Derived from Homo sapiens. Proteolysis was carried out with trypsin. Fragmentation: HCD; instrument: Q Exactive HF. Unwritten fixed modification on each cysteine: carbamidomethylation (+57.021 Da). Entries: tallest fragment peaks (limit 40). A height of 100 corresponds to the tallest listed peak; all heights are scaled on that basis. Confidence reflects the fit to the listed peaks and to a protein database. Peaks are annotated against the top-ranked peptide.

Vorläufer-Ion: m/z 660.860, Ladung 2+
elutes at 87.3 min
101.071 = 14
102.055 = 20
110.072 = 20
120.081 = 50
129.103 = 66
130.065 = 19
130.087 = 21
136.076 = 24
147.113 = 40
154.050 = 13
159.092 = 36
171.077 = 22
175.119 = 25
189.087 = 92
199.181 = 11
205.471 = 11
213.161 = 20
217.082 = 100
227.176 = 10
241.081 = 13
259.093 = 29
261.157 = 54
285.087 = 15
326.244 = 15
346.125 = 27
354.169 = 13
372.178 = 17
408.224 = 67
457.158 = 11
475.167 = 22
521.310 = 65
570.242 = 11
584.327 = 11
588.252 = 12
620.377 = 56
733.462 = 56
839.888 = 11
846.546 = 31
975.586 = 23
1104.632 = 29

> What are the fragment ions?
147.113 y1 +K, 261.157 y2 +N, 408.224 y3 +F, 521.310 y4 +I, 620.377 y5 +V, 733.462 y6 +L, 846.546 y7 +L, 975.586 y8 +E, 1104.632 y9 +E, 217.082 b2 +SE, 346.125 b3 +E, 475.167 b4 +E, 588.252 b5 +L, 129.103 y1-H2O, 130.087 y1-NH3, 457.158 b4-H2O, 570.242 b5-H2O, 189.087 a2, 199.181 LL-CO internal, 213.161 LV internal, 227.176 LL internal, 241.081 EE-H2O internal, 259.093 EE internal, 326.244 LLV internal, 354.169 EEL-H2O internal, 372.178 EEL internal, 102.055 imm(E), 120.081 imm(F)

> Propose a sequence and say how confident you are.
SEEELLVIFNK
Probability: 99%

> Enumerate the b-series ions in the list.
b2, b3, b4 and b5.

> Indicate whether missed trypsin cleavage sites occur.
The peptide contains none.